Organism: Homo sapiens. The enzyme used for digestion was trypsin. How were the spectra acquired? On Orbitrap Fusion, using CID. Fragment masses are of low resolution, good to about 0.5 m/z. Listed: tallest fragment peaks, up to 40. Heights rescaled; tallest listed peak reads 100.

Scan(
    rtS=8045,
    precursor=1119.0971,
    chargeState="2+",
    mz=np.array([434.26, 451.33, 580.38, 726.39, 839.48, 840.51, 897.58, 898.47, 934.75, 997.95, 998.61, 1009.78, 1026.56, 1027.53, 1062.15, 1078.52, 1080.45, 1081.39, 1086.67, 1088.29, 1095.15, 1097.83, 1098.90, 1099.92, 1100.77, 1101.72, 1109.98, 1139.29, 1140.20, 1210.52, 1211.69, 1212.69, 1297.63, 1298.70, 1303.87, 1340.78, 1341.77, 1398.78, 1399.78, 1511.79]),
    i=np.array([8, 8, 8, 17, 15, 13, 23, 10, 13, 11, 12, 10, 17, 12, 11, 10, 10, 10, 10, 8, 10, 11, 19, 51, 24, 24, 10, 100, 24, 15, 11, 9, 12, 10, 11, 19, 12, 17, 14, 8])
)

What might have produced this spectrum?
(+304.21)-EEYITSALESTEEK(+304.21) (99%)

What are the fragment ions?
b1: 434.26
y1: 451.33
y2: 580.38
b3: 726.39
b4: 839.48
y5: 897.58
y5 isotope: 898.47
y6: 1026.56
b6: 1027.53
precursor-H2O^2+: 1109.98
b8: 1211.69
b8 isotope: 1212.69
y9: 1297.63
y9 isotope: 1298.70
b9: 1340.78
b9 isotope: 1341.77
y10: 1398.78
y10 isotope: 1399.78
y11: 1511.79

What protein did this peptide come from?
Kinesin-like protein KIF11 (KIF11, P52732), residues 478 to 491.

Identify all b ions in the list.
b1, b3, b4, b6, b8 and b9.

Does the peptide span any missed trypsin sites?
Zero.

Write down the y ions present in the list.
y1, y2, y5, y6, y9, y10 and y11.